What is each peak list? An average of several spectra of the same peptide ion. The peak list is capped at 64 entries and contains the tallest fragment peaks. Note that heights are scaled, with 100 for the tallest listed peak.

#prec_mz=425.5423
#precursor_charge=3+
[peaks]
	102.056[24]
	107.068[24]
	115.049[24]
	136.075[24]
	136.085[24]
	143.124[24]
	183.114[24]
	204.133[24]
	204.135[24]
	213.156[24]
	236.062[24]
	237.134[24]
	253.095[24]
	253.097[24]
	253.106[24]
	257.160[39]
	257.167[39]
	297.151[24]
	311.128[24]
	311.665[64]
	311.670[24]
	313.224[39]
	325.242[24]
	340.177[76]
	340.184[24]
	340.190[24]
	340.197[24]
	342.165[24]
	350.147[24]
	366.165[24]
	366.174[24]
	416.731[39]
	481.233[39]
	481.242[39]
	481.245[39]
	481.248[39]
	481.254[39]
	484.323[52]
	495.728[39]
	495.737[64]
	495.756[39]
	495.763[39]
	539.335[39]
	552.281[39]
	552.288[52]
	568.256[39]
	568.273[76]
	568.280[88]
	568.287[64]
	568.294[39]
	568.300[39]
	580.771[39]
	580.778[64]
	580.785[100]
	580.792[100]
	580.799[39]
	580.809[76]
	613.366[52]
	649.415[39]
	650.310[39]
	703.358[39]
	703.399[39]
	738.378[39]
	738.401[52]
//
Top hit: GGGIDHGISGGYGK
Assignment confidence: 0.99
Other contenders: none found
Formula: C54H83N17O19
Residues the ladder does not order: D5-H6, G7-I8, G10-Y12, G13-K14
Peaks accounted for:
115.05 → b2+
136.08 → imm Y
204.13 → y2+
481.24 → y5+
495.74 → y10++
552.28 → y11++
568.27 → y6+
580.79 → y12++
738.38 → y8+

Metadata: Organism: Zea mays. The peptide ions were fragmented by CID.